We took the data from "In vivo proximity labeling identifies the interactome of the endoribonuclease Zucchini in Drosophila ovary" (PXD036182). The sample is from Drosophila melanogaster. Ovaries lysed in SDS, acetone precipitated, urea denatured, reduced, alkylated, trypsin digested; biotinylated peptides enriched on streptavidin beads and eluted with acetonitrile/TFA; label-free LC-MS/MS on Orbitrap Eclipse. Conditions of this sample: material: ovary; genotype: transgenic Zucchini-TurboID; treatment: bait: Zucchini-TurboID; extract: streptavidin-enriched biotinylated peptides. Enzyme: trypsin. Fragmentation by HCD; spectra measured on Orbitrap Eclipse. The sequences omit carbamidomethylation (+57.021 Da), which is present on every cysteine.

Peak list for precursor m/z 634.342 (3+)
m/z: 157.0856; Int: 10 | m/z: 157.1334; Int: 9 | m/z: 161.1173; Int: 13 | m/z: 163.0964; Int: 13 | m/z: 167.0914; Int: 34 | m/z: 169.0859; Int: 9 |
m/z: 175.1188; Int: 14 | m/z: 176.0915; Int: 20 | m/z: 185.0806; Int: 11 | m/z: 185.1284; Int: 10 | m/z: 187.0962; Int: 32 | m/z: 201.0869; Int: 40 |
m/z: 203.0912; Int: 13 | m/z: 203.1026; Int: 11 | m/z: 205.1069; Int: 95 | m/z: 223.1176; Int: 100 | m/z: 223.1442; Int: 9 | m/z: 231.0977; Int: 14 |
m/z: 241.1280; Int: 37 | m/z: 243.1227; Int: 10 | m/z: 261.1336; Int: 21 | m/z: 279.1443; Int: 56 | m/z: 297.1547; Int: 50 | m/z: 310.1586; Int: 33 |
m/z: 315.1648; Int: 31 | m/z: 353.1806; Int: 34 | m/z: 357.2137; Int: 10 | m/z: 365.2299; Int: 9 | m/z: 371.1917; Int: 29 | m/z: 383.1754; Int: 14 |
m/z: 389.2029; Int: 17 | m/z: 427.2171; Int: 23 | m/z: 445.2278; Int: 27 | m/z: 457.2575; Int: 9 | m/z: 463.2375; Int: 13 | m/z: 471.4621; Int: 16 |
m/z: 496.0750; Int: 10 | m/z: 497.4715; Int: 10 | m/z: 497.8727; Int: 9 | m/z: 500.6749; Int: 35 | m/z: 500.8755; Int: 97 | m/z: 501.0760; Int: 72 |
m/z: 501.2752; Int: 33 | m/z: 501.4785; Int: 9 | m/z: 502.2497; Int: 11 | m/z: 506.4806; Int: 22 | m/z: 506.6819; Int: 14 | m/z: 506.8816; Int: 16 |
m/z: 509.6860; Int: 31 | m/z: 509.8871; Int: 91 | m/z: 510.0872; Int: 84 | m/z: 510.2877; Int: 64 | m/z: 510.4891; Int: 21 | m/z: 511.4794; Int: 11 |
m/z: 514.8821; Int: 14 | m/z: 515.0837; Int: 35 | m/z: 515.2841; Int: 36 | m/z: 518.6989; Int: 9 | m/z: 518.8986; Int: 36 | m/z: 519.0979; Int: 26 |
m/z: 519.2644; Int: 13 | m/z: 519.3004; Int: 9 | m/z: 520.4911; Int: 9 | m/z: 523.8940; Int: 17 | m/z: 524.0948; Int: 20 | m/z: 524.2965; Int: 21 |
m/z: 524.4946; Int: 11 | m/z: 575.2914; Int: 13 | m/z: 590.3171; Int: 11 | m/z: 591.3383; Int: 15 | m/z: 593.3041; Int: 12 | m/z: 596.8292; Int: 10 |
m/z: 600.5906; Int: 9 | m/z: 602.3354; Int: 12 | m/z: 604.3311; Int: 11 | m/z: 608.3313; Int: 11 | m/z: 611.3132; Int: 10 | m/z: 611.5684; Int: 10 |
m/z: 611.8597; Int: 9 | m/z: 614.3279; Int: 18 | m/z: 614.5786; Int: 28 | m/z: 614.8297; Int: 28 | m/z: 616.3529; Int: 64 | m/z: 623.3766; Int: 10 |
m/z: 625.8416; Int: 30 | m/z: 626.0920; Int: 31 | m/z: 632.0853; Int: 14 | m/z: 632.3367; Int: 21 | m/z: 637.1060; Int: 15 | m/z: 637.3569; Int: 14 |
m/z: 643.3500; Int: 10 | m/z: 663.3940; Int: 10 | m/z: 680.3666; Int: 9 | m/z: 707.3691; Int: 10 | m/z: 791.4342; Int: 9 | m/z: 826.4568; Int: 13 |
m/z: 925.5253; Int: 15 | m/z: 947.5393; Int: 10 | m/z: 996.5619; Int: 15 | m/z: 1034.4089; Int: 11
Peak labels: 185.1284 b2 +IA, 663.3940 b7, 826.4568 b8 +Y, 925.5253 b9 +V, 996.5619 b10 +A, 791.4342 b15(2+), 201.0869 y2-H2O, 157.1334 a2
Top hit: IAAHKAAYVAKLQSETEA
Posterior probability: 90%
Chemical formula: C84H137N23O27
Intensity explained: 5%
Bond coverage: 6 of 17
From protein: Large ribosomal subunit protein uL18 (RpL5, Q9W5R8)
Residues: 282-299
Observed mass: 1900.004 Da
Order taken from the database: I1-A2, A3-A7, K11-E15, T16-A18